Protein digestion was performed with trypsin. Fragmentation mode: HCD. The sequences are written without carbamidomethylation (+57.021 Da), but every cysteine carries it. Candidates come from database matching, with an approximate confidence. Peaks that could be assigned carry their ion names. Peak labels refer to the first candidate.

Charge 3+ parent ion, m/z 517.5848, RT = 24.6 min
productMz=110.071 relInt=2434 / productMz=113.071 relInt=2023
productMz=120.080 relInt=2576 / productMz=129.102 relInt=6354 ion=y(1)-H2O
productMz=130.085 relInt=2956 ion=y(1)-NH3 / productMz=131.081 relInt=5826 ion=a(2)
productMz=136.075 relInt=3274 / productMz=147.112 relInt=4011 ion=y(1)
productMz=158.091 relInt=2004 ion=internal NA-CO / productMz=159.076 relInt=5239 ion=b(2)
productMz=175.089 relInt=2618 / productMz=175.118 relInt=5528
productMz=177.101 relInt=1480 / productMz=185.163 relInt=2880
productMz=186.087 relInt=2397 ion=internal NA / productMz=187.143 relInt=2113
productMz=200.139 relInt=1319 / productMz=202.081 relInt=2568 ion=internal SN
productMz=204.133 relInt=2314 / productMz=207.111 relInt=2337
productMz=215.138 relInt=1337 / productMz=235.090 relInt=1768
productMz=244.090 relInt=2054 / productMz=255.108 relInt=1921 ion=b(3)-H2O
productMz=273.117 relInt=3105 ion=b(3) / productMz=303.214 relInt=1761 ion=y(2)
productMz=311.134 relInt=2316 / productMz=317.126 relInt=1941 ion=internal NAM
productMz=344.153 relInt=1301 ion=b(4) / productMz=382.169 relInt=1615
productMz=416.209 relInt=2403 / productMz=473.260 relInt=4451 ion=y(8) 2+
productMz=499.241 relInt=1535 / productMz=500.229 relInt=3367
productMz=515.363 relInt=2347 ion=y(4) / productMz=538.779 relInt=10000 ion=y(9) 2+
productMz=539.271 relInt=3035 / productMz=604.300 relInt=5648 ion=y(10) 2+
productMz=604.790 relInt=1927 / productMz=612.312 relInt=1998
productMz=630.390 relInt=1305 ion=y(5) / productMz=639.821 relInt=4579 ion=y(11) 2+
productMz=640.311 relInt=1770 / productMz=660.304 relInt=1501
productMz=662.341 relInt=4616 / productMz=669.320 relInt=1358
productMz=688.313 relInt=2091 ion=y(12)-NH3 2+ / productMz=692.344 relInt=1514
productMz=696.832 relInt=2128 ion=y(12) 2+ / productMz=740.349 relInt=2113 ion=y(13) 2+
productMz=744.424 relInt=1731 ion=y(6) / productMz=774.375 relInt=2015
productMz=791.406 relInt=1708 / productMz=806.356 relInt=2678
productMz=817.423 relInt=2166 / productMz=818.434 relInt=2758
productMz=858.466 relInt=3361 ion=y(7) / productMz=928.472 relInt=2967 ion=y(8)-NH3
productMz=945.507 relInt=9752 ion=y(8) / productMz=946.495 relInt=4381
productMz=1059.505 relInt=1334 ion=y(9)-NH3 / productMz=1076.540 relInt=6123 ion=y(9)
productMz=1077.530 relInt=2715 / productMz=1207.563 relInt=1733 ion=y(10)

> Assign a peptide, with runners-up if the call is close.
ASNAMMSNNDLVRK (high, 99%)

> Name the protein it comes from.
Tropomodulin-1 (Tmod1, P49813, Mus musculus), residues 328 to 341.

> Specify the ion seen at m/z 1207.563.
The peak at m/z 1207.563 is assigned to y(10), which represents the last 10 residues (MMSNNDLVRK), charge 1+.

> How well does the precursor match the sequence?
The theoretical value, m/z 517.5853, yields a relative error of -1.0 ppm.